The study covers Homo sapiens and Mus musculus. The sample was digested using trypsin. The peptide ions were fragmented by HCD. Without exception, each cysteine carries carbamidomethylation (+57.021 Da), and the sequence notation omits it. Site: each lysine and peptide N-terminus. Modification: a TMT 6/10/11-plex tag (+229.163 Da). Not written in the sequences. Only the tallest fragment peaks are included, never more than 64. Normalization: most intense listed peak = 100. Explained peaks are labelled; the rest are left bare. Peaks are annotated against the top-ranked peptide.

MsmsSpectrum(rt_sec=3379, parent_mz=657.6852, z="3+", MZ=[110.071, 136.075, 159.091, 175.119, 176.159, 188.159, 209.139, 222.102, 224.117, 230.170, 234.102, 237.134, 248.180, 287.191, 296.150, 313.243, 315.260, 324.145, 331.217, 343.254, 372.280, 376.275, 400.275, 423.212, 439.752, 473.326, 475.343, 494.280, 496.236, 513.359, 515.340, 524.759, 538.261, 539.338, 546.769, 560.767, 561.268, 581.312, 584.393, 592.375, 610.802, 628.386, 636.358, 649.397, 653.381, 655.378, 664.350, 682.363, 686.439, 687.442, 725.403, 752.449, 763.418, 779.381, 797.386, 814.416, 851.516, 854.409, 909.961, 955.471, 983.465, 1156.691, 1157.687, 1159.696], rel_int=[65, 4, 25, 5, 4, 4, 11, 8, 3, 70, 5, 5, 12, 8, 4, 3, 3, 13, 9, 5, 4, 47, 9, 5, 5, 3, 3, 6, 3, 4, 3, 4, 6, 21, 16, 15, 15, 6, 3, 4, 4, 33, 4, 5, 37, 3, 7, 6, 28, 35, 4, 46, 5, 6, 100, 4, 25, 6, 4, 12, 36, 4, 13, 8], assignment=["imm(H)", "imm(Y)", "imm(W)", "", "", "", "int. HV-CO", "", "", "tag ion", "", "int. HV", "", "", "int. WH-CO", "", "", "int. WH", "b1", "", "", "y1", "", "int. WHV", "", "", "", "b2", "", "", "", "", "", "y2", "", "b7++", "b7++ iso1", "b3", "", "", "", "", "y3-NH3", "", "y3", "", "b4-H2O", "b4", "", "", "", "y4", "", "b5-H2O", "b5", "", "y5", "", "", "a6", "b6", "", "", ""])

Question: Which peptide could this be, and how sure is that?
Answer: TYSTDWHVVNYK, probability 99%

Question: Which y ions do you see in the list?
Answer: y1, y2, y3, y4 and y5.

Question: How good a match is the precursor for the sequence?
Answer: theoretical_mz=657.6841; error=+1.7 ppm.

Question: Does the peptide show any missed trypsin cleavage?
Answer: None.